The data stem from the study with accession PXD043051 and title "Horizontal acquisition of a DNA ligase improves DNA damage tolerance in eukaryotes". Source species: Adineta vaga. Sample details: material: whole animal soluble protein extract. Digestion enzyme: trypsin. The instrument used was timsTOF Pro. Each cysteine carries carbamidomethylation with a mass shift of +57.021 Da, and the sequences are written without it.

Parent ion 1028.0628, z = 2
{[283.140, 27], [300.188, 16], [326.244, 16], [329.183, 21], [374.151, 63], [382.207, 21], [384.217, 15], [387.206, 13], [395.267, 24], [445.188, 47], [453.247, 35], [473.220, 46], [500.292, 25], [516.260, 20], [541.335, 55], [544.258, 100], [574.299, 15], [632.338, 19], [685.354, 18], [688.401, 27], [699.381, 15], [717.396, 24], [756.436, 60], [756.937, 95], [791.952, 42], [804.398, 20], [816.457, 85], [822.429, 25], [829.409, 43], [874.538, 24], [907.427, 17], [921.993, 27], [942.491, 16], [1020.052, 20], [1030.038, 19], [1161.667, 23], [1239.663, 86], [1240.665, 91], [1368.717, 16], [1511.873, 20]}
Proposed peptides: {"VNCVAPGPVWTPLVIASFK": 0.90}
Precursor mass error: +4.3 ppm
Explained intensity: 41%
Observed mass: 2054.111 Da
Ions assigned: 874.538 y8+, 1161.667 y10+ +WT, 1511.873 y14+, 756.436 y14++, 791.952 y15++ +A, 374.151 b3+ +VNC, 473.220 b4+ +V, 544.258 b5+ +A, 516.260 a5+, 326.244 LVI internal, 387.206 VWT internal, 445.188 NCVA internal, 756.937 y14++ isotope